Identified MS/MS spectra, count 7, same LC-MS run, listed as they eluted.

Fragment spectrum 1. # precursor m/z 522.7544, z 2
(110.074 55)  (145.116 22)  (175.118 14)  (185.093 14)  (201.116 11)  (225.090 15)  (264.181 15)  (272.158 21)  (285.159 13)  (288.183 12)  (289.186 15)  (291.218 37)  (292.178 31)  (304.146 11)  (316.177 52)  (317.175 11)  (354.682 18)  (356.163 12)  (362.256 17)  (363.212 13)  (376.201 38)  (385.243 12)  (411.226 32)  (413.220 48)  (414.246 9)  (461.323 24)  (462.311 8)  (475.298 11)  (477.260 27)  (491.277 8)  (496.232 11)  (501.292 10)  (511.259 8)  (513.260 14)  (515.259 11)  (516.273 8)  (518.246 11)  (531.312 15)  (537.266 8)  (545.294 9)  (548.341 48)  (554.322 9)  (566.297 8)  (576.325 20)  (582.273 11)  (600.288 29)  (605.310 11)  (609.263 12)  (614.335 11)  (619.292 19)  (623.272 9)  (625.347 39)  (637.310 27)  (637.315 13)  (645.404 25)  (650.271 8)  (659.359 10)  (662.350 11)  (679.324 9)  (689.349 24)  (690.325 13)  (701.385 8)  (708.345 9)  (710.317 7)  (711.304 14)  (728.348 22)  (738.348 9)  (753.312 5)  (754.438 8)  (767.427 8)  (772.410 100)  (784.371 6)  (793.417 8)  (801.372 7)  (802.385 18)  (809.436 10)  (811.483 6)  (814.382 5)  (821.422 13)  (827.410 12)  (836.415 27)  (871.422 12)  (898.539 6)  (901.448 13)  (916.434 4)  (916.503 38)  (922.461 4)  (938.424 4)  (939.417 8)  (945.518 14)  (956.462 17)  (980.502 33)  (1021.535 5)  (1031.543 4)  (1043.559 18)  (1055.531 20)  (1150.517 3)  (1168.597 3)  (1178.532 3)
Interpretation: [iTRAQ4plex]-FANVM[Oxidation]M[Oxidation]R
Reliability: 0.90
Not ruled out: none
Molecular formula: C41[13C]3H73N12[15N]O12S2
Species: Acidithiobacillus ferrooxidans
Marked peaks: y1 175.118, a1 264.181, b1 292.178, y2-H2O 304.146, b2 363.212, b3 477.260, b4 576.325, b5-CH4SO 659.359

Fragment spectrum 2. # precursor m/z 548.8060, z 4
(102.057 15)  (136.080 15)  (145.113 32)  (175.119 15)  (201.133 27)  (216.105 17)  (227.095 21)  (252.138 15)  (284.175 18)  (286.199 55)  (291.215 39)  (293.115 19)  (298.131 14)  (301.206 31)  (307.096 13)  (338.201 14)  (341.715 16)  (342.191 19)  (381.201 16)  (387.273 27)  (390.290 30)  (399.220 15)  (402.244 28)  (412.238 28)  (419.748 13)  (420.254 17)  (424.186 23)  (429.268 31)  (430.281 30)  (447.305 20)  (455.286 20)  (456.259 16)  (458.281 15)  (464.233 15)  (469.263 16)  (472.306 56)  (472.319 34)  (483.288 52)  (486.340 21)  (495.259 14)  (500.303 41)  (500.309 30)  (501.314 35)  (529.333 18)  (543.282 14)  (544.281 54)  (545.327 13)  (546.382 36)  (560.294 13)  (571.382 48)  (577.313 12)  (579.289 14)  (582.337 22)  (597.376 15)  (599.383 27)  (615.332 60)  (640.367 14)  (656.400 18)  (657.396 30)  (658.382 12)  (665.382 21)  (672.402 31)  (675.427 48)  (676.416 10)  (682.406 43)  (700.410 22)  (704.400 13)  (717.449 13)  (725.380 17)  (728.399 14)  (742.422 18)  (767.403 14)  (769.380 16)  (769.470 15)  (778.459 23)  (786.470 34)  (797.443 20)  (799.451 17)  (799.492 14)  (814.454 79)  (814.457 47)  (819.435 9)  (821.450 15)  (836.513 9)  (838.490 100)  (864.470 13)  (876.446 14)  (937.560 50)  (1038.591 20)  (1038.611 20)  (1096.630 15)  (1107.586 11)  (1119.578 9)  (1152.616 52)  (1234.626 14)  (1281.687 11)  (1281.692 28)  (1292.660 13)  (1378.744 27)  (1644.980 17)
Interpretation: [iTRAQ4plex]-RQAVTNPENTVYEVK[iTRAQ4plex]R
Reliability: 0.99
Not ruled out: none
Molecular formula: C89[13C]6H158N28[15N]2O29
Species: Acidithiobacillus ferrooxidans
Marked peaks: y1 175.119, b1 301.206, b5-H2O++ 341.715, b6-NH3++ 399.220, b2-NH3 412.238, y5++ 419.748, b2 429.268, y2-NH3 430.281, b7++ 456.259, a3 472.306, b3-NH3 483.288, b3 500.309, int EVK[iTRAQ4plex] 501.314, y3 546.382, a4 571.382, b4-NH3 582.337, b4 599.383, y4 675.427, b5-H2O 682.406, b5 700.410, a6 786.470, b6-NH3 797.443, b6 814.457, y5-NH3 821.450, y5 838.490, y6 937.560, y7 1038.611, y9 1281.692, y10 1378.744

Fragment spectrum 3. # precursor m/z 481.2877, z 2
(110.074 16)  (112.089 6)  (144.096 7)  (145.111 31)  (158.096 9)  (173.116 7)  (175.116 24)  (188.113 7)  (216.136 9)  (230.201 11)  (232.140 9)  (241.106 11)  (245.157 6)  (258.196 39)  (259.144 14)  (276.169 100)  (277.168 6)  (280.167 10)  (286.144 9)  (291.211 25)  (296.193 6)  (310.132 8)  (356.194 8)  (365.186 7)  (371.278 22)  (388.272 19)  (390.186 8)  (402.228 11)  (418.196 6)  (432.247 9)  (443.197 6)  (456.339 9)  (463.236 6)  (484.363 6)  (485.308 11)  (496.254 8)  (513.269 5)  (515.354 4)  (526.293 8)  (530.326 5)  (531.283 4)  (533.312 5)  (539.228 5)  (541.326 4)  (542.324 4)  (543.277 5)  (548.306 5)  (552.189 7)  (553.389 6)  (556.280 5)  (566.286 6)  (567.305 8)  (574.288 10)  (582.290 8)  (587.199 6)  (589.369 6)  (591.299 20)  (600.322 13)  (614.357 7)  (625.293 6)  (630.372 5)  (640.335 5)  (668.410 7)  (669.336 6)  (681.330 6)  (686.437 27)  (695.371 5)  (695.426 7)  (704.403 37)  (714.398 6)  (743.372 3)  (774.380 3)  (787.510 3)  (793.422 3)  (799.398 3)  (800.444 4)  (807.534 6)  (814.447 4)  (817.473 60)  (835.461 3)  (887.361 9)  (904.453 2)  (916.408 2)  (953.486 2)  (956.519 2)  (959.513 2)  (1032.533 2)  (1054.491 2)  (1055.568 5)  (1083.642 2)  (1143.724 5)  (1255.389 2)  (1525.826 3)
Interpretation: [iTRAQ4plex]-LILSDTR
Reliability: 0.95
Not ruled out: none
Molecular formula: C39[13C]3H76N11[15N]O13
Species: Acidithiobacillus ferrooxidans
Marked peaks: whole tag 145.111, y1 175.116, a1 230.201, b1 258.196, y2-NH3 259.144, y2 276.169, b2 371.278, b3 484.363, b4-H2O 553.389, y5-NH3 574.288, y5 591.299, b5-H2O 668.410, y6 704.403

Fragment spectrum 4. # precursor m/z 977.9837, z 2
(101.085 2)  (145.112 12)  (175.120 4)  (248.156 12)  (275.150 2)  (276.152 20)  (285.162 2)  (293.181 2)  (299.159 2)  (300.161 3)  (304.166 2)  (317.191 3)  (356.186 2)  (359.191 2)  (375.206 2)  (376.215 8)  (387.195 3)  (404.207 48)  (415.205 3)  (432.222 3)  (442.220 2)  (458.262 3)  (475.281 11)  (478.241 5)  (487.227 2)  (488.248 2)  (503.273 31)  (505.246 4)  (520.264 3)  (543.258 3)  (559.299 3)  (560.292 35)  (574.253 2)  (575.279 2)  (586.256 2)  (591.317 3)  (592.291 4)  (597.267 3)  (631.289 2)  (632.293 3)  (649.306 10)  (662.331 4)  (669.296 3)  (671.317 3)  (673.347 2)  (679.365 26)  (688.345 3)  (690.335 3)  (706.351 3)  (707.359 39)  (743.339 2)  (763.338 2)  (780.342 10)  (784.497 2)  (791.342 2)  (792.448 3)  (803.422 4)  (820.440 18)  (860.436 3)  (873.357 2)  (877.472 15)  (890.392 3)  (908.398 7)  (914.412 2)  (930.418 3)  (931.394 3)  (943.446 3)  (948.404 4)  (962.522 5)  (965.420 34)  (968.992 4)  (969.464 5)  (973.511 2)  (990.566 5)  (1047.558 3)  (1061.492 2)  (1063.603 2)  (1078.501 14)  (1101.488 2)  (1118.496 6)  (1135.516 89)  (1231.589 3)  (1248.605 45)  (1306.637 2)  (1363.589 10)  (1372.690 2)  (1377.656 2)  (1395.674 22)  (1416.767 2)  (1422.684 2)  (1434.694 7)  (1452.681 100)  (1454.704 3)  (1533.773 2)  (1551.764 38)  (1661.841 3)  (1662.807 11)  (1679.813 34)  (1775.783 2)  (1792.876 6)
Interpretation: [iTRAQ4plex]-MQVGFIGLGQMGSGMAAR
Reliability: 0.99
Not ruled out: none
Molecular formula: C80[13C]3H139N24[15N]O23S3
Species: Acidithiobacillus ferrooxidans
Marked peaks: y1 175.120, a1 248.156, b1 276.152, y3-NH3 300.161, y3 317.191, a2 376.215, b2 404.207, int QVGF 432.222, a3 475.281, b3 503.273, y5 505.246, b4-NH3 543.258, b4 560.292, y6 592.291, y7-H2O 631.289, y7 649.306, a5 679.365, b5-NH3 690.335, b5 707.359, y8 780.342, a6 792.448, b6-NH3 803.422, b6 820.440, b7-NH3 860.436, b7 877.472, y9-H2O 890.392, y9 908.398, y10-NH3 948.404, y10 965.420, parent-H2O++ 968.992, parent-NH3++ 969.464, b8-NH3 973.511, b8 990.566, b9 1047.558, y11-NH3 1061.492, y11 1078.501, y12-NH3 1118.496, y12 1135.516, y13-NH3 1231.589, y13 1248.605, y14-H2O 1377.656, y14 1395.674, y15-H2O 1434.694, y15 1452.681, y16-H2O 1533.773, y16 1551.764, y17-H2O 1661.841, y17-NH3 1662.807, y17 1679.813

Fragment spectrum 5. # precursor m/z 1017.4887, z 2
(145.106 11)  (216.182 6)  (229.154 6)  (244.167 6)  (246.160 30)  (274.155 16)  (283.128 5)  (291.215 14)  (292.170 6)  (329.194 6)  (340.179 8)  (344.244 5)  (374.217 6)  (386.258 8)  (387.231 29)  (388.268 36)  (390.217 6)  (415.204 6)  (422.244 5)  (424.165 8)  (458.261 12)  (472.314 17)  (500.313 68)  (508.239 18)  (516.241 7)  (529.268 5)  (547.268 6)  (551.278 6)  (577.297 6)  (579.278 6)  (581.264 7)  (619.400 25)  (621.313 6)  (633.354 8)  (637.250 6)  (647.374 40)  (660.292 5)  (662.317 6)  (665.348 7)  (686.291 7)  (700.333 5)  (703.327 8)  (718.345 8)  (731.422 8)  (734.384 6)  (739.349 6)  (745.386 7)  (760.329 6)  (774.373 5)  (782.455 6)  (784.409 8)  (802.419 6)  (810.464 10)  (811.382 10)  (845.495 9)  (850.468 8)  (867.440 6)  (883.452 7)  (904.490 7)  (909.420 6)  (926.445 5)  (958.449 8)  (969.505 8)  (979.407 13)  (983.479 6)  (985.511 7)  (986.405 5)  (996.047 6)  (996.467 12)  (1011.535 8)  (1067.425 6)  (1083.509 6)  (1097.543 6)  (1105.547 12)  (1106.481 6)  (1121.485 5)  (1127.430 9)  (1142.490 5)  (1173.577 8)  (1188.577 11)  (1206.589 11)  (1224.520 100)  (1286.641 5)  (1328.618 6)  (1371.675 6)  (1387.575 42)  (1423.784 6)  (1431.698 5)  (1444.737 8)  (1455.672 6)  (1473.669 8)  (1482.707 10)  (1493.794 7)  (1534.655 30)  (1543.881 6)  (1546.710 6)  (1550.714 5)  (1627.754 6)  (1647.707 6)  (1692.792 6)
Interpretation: [iTRAQ4plex]-ELLFYPMGQSTDFDAR
Reliability: 0.90
Not ruled out: none
Molecular formula: C89[13C]3H136N21[15N]O28S
Marked peaks: y2 246.160, b1 274.155, b2 387.231, a3 472.314, b3 500.313, y4 508.239, b4 647.374, a5 782.455, b5 810.464, y9-NH3 979.407, b9-NH3 1206.589, y11 1224.520, y12 1387.575, y13 1534.655, y14 1647.707

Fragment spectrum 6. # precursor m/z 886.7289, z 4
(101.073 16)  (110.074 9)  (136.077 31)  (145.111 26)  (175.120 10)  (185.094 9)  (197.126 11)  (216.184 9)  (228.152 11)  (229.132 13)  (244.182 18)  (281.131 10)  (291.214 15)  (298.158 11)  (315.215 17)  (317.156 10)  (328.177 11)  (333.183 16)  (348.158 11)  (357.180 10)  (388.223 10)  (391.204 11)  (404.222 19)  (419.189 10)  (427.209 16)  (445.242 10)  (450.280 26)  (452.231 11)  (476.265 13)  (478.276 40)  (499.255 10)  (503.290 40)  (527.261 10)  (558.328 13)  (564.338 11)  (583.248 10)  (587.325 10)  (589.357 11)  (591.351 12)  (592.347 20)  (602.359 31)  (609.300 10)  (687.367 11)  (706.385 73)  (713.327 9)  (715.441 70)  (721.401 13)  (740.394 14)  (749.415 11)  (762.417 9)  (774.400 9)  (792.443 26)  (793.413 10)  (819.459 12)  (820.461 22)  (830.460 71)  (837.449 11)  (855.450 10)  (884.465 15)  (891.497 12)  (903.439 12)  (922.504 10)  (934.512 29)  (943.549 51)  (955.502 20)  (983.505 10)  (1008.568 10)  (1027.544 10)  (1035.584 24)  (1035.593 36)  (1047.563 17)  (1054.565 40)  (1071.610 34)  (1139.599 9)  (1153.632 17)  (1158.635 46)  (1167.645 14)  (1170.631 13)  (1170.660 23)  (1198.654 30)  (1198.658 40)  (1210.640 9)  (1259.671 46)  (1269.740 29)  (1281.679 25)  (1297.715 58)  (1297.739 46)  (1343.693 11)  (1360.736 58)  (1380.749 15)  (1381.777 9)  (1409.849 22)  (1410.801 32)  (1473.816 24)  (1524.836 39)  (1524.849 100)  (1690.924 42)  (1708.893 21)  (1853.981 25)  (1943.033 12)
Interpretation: [iTRAQ4plex]-VAYIDGK[iTRAQ4plex]YVLNPSYAQLTTSQLDLVVAGTR
Reliability: 0.99
Not ruled out: none
Molecular formula: C155[13C]6H259N39[15N]2O48
Species: Acidithiobacillus ferrooxidans
Marked peaks: Y immonium 136.077, y1 175.120, a1 216.184, b2 315.215, y3 333.183, y4 404.222, int PSYA 419.189, a3 450.280, b3 478.276, y5 503.290, int IDGK[iTRAQ4plex] 558.328, b4 591.351, y6 602.359, b5 706.385, y7 715.441, y15-H2O++ 792.443, y8 830.460, y9 943.549, b16-NH3++ 1027.544, b7 1035.593, y10-NH3 1054.565, y10 1071.610, y11 1158.635, a8 1170.660, b8 1198.658, y12 1259.671, a9 1269.740, b9 1297.739, y13-NH3 1343.693, y13 1360.736, b10 1410.801, y14 1473.816, y27-H2O++ 1524.836, b11 1524.849, b13-H2O 1690.924, b14-H2O 1853.981, b15 1943.033

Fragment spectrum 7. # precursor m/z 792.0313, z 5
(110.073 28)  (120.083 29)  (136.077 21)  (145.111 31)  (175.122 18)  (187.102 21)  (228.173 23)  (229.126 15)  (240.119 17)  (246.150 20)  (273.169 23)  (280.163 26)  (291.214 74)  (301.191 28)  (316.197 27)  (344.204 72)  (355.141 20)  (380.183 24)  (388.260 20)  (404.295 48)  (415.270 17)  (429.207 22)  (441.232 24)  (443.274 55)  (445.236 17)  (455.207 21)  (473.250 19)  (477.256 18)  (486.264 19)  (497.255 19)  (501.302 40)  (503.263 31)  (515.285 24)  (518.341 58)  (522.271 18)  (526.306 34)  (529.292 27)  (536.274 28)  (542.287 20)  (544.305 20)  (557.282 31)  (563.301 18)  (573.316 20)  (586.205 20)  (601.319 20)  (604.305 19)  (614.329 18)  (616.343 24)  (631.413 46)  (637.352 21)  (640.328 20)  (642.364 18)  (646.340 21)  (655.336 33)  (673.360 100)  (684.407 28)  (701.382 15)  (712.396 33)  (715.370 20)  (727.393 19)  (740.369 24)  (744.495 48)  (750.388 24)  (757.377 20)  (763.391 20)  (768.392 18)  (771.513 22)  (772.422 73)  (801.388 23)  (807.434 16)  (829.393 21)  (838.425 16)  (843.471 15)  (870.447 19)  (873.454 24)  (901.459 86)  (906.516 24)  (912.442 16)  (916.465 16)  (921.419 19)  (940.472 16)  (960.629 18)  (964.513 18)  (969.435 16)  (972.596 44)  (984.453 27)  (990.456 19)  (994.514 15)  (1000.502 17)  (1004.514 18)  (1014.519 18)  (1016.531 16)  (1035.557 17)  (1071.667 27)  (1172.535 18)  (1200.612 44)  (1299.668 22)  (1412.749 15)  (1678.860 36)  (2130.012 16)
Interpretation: [iTRAQ4plex]-GAAVTEVEIEGVLHEYSSIEGVQEDVVDILLNLK[iTRAQ4plex]
Reliability: 0.90
Not ruled out: none
Molecular formula: C170[13C]6H287N41[15N]2O59
Species: Acidithiobacillus ferrooxidans
Marked peaks: H immonium 110.073, Y immonium 136.077, b2 273.169, y1 291.214, b3 344.204, y2 404.295, b4 443.274, y3-NH3 501.302, y3 518.341, b5-H2O 526.306, b5 544.305, y4 631.413, b6-H2O 655.336, b6 673.360, y5 744.495, b7 772.422, b8 901.459, b16-H2O++ 912.442, y7 972.596, y8 1071.667, b11 1200.612, b12 1299.668, b13 1412.749, b15 1678.860

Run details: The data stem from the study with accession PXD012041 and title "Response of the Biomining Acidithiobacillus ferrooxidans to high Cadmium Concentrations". Biological source: Acidithiobacillus ferrooxidans ATCC 53993. Digestion of the proteins employed trypsin. Run on TripleTOF 5600.